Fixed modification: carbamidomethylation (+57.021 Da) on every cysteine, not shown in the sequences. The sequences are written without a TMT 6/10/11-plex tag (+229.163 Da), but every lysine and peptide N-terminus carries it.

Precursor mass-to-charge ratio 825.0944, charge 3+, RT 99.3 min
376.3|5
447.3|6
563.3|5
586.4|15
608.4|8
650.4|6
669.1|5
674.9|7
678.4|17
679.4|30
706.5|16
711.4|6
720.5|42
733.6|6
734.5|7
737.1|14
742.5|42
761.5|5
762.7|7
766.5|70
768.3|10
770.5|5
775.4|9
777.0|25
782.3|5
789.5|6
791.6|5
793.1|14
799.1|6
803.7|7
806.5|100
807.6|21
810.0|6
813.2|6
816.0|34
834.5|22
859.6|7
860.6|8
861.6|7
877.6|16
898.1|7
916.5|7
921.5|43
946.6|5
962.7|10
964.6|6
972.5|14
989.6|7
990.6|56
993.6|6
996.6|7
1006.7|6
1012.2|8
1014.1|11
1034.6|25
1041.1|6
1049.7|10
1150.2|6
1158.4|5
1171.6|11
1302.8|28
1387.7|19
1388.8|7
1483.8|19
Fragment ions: 376.3 -> y4 | 447.3 -> y5 | 806.5 -> y8 | 921.5 -> y9 | 1034.6 -> y10 | 1171.6 -> y11 | 586.4 -> y11++ | 650.4 -> y13++ | 1483.8 -> y15 | 742.5 -> y15++ | 799.1 -> y16++ | 898.1 -> y18++ | 608.4 -> b3 | 679.4 -> b4 | 877.6 -> b6 | 990.6 -> b7 | 1302.8 -> b11 | 720.5 -> b12++ | 777.0 -> b13++ | 834.5 -> b14++ | 964.6 -> b16++ | 1014.1 -> b17++ | 1049.7 -> b18++ | 1150.2 -> b21++ | 789.5 -> y8-NH3 | 733.6 -> y15-H2O++ | 859.6 -> b6-H2O | 972.5 -> b7-H2O | 711.4 -> b12-H2O++ | 768.3 -> b13-H2O++ | 962.7 -> a7 | 807.6 -> y8 13C
Interpretation: YSQAPTLPSGAHLDPYVAGSGR (confident, 99%)
PTMs: only the fixed ones
Matched intensity: 65%
Cleavages seen: 13 of 21
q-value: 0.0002
Stretches of unproven order: Y1-Q3, P5-T6, P8-S9, G10-A11, P15-Y16, G19-G21

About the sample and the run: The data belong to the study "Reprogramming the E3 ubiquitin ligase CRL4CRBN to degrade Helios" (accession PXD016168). The specimen is from Homo sapiens. Sample details: run type: fraction series; strain: Jurkat; material: cells; health: T-cell acute lymphoblastic leukemia cell line; time: 4 hours; tmt channels: vehicle (DMSO) x3, ALV1 1 µM, ALV2 1 µM; fraction: 15. Digestion of the proteins employed trypsin. Spectra from Orbitrap Fusion Lumos, fragmentation method CID. Low-resolution MS/MS; allow 0.5 m/z on fragment masses.